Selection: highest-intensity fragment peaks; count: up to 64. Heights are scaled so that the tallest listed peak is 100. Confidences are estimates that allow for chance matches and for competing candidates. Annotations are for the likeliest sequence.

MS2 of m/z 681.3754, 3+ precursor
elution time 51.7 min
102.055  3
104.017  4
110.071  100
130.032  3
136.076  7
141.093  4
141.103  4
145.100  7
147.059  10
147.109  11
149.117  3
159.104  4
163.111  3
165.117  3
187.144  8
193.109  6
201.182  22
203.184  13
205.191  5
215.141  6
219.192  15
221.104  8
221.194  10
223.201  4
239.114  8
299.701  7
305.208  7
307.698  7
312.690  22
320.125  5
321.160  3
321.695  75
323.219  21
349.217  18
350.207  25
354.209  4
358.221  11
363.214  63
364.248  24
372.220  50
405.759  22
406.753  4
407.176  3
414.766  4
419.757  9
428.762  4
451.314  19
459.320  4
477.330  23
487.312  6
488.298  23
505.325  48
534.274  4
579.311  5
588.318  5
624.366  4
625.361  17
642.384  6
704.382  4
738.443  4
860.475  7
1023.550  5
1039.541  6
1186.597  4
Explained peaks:
y1: 451.314
y2: 625.361
y3: 738.443
y6: 1039.541
y7: 1186.597
b2: 505.325
b3: 642.384
b3++: 321.695
b4++: 372.220
b5++: 428.762
b8++: 588.318
b2-H2O: 487.312
b3-H2O: 624.366
b3-H2O++: 312.690
b4-H2O++: 363.214
b5-H2O++: 419.757
b8-H2O++: 579.311
a1: 364.248
a2: 477.330
int. HT-H2O: 221.104
int. HT: 239.114
int. FGD: 320.125
imm(E): 102.055
imm(H): 110.071
intact tag: 305.208
Possible peptides:
#1 [iTRAQ8plex]-SLHTLFGDELC[Propionamide]K[iTRAQ8plex] - 0.90
Modifications: an iTRAQ 8-plex tag on the N-terminus, propionamide on C11 and an iTRAQ 8-plex tag on K12
Elemental formula: C77[13C]14H148N22[15N]2O26S
Theoretical neutral mass: 2041.1128 Da
Precursor mass error: -4.1 ppm
Intensity explained: 61%
Observed mass: 2041.104 Da

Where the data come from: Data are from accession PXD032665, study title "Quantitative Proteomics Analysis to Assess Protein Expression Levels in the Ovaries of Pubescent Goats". The specimen is from Capra hircus. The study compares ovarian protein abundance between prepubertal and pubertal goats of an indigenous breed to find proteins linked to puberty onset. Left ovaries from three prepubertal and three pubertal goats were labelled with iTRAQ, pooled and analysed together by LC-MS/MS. The digestion used trypsin. MS used: Q Exactive HF.